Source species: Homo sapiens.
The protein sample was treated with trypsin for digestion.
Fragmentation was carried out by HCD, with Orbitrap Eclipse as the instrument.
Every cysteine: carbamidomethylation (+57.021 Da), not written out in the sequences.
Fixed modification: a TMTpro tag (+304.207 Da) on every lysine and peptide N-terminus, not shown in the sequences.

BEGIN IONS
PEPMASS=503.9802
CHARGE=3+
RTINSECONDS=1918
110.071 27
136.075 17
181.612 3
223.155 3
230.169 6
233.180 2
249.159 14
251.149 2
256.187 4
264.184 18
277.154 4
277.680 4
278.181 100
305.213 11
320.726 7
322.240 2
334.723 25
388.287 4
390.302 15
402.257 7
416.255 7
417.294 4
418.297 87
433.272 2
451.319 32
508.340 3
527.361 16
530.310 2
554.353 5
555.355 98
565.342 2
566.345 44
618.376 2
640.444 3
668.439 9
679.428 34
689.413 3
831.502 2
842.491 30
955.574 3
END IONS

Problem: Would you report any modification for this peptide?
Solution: No modification to report.

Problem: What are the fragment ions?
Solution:
m/z 110.071: imm(H)
m/z 136.075: imm(Y)
m/z 223.155: int(HI-28)
m/z 249.159: int(IY-28)
m/z 251.149: int(HI)
m/z 277.154: int(IY)
m/z 278.181: b2^2+
m/z 305.213: whole tag
m/z 334.723: b3^2+
m/z 390.302: a1
m/z 416.255: b4^2+
m/z 418.297: b1
m/z 451.319: y1
m/z 527.361: a2
m/z 530.310: b6^2+
m/z 555.355: b2
m/z 566.345: y2
m/z 640.444: a3
m/z 668.439: b3
m/z 679.428: y3
m/z 831.502: b4
m/z 842.491: y4
m/z 955.574: y5

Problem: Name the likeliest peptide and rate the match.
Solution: {"IHIYLDK": 0.99}

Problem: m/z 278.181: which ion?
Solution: m/z 278.181 represents b2^2+, namely the first 2 residues (IH), charge 2+.

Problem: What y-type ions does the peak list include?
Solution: y1, y2, y3, y4 and y5.

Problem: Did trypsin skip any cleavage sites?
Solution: There are none.

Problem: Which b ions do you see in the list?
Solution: b1, b2, b3, b4 and b6.